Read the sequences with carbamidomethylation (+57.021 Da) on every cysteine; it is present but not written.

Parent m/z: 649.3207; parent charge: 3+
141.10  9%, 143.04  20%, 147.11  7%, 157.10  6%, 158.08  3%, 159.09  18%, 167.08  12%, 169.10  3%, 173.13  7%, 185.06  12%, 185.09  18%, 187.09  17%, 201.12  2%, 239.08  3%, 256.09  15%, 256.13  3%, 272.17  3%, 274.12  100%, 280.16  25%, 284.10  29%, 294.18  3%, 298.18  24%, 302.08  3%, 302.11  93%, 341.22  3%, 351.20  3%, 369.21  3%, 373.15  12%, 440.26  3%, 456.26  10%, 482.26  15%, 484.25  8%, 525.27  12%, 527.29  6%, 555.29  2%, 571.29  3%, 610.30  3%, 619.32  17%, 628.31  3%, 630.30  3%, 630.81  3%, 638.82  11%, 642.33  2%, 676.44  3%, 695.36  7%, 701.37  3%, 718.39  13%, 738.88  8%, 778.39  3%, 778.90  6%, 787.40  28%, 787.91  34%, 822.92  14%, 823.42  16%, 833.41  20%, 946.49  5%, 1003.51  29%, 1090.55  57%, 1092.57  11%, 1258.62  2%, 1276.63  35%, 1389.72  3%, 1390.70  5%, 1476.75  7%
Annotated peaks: 147.11 (y1 +K), 294.18 (y2 +F), 482.26 (y4 +ST), 619.32 (y5 +H), 718.39 (y6 +V), 833.41 (y7 +D), 946.49 (y8 +I), 1003.51 (y9 +G), 1090.55 (y10 +S), 1276.63 (y11 +W), 638.82 (y11++), 1389.72 (y12 +L), 695.36 (y12++), 1476.75 (y13 +S), 738.88 (y13++), 787.40 (y14++ +P), 525.27 (y14+++), 822.92 (y15++ +A), 302.11 (b2 +DW), 373.15 (b3 +A), 1258.62 (y11-H2O), 630.30 (y11-NH3++), 778.39 (y14-H2O++), 778.90 (y14-NH3++), 284.10 (b2-H2O), 274.12 (a2), 141.10 (int AP-CO), 157.10 (int PS-CO), 167.08 (int PS-H2O), 169.10 (int AP), 173.13 (int SL-CO), 185.09 (int PS), 201.12 (int SL), 256.13 (int APS), 280.16 (int PSL-H2O), 298.18 (int PSL), 369.21 (int APSL), 484.25 (int PSLW), 571.29 (int PSLWS), 628.31 (int PSLWSG), 159.09 (Imm-W), 630.81 (y11-NH3++ M+1), 787.91 (y14++ M+1), 823.42 (y15++ M+1)
Putative peptide: DWAPSLWSGIDVHSTFK (99%)
Calculated mass: 1944.9370 Da
Mass error: +1.7 ppm
Intensity explained: 85%
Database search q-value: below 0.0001
Organism: Nezara viridula
Measured neutral mass: 1944.940 Da
Residues whose order the peaks leave open: D1-W2, S14-T15

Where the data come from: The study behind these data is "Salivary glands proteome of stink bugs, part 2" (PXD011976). Sampled organism(s): Nezara viridula. The sample: material: salivary glands; sex and stage: mature female; extract: soluble protein extract, trypsin digest. Protease used: trypsin. What were the spectra measured on? Q Exactive Plus.